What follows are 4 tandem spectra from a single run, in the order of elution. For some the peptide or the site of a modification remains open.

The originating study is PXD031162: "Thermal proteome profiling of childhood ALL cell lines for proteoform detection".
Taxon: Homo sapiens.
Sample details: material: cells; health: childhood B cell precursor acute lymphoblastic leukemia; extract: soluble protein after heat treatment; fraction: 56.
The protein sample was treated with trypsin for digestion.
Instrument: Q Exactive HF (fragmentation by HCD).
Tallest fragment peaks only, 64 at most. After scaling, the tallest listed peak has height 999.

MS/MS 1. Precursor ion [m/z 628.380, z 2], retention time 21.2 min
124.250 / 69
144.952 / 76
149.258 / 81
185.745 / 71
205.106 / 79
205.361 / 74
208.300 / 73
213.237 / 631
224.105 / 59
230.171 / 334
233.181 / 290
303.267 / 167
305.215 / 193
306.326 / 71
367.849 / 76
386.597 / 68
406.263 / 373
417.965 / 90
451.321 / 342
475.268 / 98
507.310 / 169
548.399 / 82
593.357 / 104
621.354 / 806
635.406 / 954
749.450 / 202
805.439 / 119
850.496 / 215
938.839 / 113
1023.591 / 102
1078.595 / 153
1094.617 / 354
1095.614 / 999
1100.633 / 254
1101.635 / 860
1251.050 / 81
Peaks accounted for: no ion series assigned
Suggested sequence: no peptide assigned

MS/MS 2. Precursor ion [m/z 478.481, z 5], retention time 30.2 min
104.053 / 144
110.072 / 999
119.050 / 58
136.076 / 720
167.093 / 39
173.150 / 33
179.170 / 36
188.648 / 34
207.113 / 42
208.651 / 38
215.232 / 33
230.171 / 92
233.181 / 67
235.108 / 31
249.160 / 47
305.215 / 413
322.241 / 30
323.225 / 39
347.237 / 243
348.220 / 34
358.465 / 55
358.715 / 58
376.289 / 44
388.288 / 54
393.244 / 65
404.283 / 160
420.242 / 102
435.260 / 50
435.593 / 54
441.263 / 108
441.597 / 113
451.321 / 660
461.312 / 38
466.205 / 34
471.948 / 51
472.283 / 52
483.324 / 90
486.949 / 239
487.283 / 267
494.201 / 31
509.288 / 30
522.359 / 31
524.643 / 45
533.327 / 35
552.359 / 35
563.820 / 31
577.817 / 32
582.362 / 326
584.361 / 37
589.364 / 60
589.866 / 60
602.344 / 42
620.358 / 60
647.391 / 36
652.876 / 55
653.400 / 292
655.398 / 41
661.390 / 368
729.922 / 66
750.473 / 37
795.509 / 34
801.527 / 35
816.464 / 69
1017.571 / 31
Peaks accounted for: no ion series assigned
Suggested sequence: no confident match

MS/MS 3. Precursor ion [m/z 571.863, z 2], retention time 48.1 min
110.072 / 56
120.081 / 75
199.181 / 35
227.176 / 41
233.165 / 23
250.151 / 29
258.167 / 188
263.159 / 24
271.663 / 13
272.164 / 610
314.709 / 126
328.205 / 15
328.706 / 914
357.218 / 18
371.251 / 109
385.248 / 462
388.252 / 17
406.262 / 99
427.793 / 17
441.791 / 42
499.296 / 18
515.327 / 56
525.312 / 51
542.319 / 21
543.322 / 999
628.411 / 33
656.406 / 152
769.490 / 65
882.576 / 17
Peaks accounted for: no ion series assigned
Suggested sequence: no confident match

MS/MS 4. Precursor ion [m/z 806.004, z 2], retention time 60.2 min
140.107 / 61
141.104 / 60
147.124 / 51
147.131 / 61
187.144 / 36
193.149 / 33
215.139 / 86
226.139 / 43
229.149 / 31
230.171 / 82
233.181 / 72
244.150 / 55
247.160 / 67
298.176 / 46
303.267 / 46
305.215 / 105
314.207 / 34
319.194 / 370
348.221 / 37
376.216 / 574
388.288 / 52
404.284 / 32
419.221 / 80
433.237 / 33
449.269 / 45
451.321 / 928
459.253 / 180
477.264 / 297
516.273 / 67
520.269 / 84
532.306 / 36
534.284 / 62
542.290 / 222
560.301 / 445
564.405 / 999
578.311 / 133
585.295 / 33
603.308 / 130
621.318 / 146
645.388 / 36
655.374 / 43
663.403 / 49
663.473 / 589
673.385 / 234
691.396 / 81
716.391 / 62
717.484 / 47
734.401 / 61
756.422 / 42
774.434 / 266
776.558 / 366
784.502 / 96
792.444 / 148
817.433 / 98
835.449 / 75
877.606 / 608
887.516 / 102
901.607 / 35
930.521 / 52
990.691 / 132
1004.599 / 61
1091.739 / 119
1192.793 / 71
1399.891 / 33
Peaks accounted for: no ion series assigned
Suggested sequence: none found